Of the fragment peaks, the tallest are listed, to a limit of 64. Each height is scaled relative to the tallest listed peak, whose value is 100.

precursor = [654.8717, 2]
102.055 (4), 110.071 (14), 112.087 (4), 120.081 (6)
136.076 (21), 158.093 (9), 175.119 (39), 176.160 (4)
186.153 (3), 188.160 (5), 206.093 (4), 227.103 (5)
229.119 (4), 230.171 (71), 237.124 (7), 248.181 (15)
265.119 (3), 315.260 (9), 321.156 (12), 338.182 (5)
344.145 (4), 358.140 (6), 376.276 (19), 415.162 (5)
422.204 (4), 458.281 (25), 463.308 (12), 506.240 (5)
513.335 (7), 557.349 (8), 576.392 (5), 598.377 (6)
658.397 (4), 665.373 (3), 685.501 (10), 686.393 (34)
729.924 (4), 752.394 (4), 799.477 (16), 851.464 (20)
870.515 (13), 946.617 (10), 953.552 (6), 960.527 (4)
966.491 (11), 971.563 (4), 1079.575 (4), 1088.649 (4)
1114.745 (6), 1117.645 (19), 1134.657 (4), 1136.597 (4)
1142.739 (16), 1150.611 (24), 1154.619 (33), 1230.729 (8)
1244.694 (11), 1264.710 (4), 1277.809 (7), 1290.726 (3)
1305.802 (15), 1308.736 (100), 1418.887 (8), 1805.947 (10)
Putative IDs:
1. [+229.1629]-LDVEIATYR [almost certain]
Modified residues: a TMT 6/10/11-plex tag on the N-terminus; Molecular formula: C56[13C]4H98N13[15N]O18; Error: +0.0 ppm
Assigned peaks:
m/z 175.119: y1
m/z 338.182: y2
m/z 752.394: y6
m/z 851.464: y7
m/z 966.491: y8
m/z 458.281: b2
m/z 557.349: b3
m/z 686.393: b4
m/z 799.477: b5
m/z 870.515: b6
m/z 971.563: b7
m/z 158.093: y1-17
m/z 321.156: y2-17
m/z 422.204: y3-17
m/z 953.552: b7-18
m/z 315.260: a1
m/z 658.397: a4
m/z 1308.736: prec
m/z 344.145: int DVE
m/z 102.055: Imm-E
m/z 112.087: Imm-R-17
m/z 136.076: Imm-Y
m/z 230.171: cleaved tag

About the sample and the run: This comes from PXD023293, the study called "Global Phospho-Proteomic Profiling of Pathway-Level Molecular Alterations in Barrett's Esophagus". Sample species: Homo sapiens. Experimental condition: material: esophageal biopsy; multiplexed: Barrett's esophagus, paired adjacent normal and non-Barrett's control biopsies. The proteins had been digested by trypsin. The instrument was Q Exactive HF-X. Multiply charged fragments may be listed at their singly charged m/z, since the data were charge-deconvoluted.